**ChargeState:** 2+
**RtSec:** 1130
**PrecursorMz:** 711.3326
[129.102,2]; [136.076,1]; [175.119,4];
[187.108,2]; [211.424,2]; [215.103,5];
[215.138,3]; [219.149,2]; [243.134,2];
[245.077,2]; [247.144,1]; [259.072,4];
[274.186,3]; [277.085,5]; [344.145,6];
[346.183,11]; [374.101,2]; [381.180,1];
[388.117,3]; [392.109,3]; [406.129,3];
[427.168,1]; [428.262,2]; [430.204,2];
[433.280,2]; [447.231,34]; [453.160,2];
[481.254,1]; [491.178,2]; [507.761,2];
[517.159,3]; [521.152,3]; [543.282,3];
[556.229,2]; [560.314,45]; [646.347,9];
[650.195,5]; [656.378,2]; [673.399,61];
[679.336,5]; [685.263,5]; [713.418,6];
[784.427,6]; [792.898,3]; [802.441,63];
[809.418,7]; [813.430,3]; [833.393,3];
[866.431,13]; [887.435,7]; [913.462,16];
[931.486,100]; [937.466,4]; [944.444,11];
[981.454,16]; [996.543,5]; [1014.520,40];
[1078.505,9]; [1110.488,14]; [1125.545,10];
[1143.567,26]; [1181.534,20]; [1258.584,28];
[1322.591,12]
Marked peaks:
  175.12 y1
  187.11 a2
  215.10 b2
  215.14 int LT
  243.13 int EL
  245.08 int DE
  259.07 int EM(ox)-H2O
  277.09 int EM(ox)
  344.15 b3
  346.18 y3
  374.10 int DEM(ox)-H2O
  388.12 int EM(ox)E-H2O
  392.11 int DEM(ox)
  406.13 int EM(ox)E
  430.20 y4-NH3
  447.23 y4
  491.18 b4
  521.15 int DEM(ox)E
  556.23 b5-CH4SO
  560.31 y5
  656.38 y6-NH3
  673.40 y6
  679.34 precursor-CH4SO²⁺
  685.26 b6-CH4SO
  784.43 y7-H2O
  802.44 y7
  931.49 y8
  1014.52 y9-CH4SO
  1143.57 y10-CH4SO
  1258.58 y11-CH4SO
  1322.59 y11
Peptide call: VDEM(ox)EELLTGNR
Estimated confidence: 0.99
Alternative assignments: none
Molecular formula: C57H96N16O24S
Monoisotopic mass: 1420.6504 Da
Intensity explained: 72%
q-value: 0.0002
Precursor neutral mass: 1420.651 Da

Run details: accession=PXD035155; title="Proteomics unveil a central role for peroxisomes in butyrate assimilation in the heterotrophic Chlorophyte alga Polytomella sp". In terms of species, the sample is from Polytomella sp. SAG 198.80. Sample details: strain: SAG 198.80; material: cells; medium: HBP medium with butyrate (1 gC/L); time: exponential growth phase. The protease here was trypsin. Data acquired on Q Exactive HF.